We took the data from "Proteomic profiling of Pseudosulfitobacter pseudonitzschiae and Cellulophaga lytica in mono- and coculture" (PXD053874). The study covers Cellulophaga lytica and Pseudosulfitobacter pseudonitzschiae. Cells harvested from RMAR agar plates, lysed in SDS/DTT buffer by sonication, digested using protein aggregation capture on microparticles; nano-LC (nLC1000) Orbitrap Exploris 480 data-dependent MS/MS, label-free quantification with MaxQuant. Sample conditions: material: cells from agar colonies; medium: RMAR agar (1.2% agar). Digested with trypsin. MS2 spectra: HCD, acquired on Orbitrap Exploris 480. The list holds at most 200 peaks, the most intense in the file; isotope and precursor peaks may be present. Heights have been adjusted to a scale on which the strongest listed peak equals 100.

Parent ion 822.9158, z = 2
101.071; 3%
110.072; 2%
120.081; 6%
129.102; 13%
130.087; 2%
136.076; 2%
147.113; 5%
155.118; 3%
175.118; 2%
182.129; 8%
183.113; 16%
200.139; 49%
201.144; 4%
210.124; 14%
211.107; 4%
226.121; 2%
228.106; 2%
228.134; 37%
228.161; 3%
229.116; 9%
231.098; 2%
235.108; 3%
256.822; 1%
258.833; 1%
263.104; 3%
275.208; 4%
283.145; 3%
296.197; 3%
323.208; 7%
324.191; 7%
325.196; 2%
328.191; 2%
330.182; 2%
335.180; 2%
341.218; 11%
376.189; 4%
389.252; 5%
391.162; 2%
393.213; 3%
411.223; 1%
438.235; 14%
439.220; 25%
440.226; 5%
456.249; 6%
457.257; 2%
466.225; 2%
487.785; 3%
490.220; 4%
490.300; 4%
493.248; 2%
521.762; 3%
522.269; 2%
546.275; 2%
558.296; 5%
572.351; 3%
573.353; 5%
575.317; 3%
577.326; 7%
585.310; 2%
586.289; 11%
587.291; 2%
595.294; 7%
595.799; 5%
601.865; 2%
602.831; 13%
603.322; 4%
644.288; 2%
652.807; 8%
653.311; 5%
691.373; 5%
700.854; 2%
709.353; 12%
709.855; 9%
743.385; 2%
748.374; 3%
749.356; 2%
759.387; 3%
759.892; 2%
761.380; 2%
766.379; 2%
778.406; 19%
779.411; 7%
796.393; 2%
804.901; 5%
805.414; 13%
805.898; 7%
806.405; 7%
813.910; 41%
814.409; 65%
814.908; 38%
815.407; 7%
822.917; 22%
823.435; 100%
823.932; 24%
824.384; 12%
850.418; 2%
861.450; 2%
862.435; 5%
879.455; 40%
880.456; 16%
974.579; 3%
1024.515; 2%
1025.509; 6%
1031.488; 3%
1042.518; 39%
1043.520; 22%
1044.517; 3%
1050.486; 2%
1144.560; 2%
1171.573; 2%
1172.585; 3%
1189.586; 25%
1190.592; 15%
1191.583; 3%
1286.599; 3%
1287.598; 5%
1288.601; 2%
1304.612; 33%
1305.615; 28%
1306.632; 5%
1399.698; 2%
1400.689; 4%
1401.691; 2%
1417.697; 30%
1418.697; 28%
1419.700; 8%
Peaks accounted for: 101.071 (a1) | 120.081 (immonium F) | 129.102 (y1-H2O) | 130.087 (y1-NH3) | 136.076 (immonium Y) | 147.113 (y1) | 200.139 (a2) | 201.144 (a2 iso1) | 210.124 (b2-H2O) | 211.107 (b2-NH3) | 228.134 (b2) | 235.108 (internal DF-CO) | 263.104 (internal DF) | 275.208 (y2) | 323.208 (b3-H2O) | 324.191 (b3-NH3) | 325.196 (b3-NH3 iso1) | 341.218 (b3) | 376.189 (internal IDF) | 389.252 (y3) | 438.235 (b4-H2O) | 439.220 (b4-NH3) | 440.226 (b4-NH3 iso1) | 456.249 (b4) | 457.257 (b4 iso1) | 490.300 (y4) | 521.762 (y9++) | 577.326 (y5) | 585.310 (b5-H2O) | 586.289 (b5-NH3) | 587.291 (b5-NH3 iso1) | 595.294 (y10++) | 595.799 (y10++ iso1) | 652.807 (y11++) | 653.311 (y11++ iso1) | 691.373 (y6) | 709.353 (y12++) | 709.855 (y12++ iso1) | 748.374 (b6-H2O) | 749.356 (b6-NH3) | 761.380 (y7-NH3) | 766.379 (b6) | 778.406 (y7) | 779.411 (y7 iso1) | 813.910 (parent-H2O++) | 814.409 (parent-NH3++) | 814.908 (parent-NH3++ iso1) | 815.407 (parent-NH3++ iso2) | 822.917 (parent++) | 861.450 (y8-H2O) | 862.435 (y8-NH3) | 879.455 (y8) | 880.456 (y8 iso1) | 1024.515 (y9-H2O) | 1042.518 (y9) | 1043.520 (y9 iso1) | 1044.517 (y9 iso2) | 1050.486 (b9-H2O) | 1171.573 (y10-H2O) | 1189.586 (y10) | 1190.592 (y10 iso1) | 1286.599 (y11-H2O) | 1287.598 (y11-NH3) | 1288.601 (y11-NH3 iso1) | 1304.612 (y11) | 1305.615 (y11 iso1) | 1399.698 (y12-H2O) | 1417.697 (y12) | 1418.697 (y12 iso1) | 1419.700 (y12 iso2)
Peptide call: QVIDFYTSNSTNKK [0.99]
PTMs: none
Formula: C72H113N19O25
Precursor error: +0.9 ppm
Species: Cellulophaga lytica
Observed mass: 1643.817 Da
Order taken from the database: Q1-V2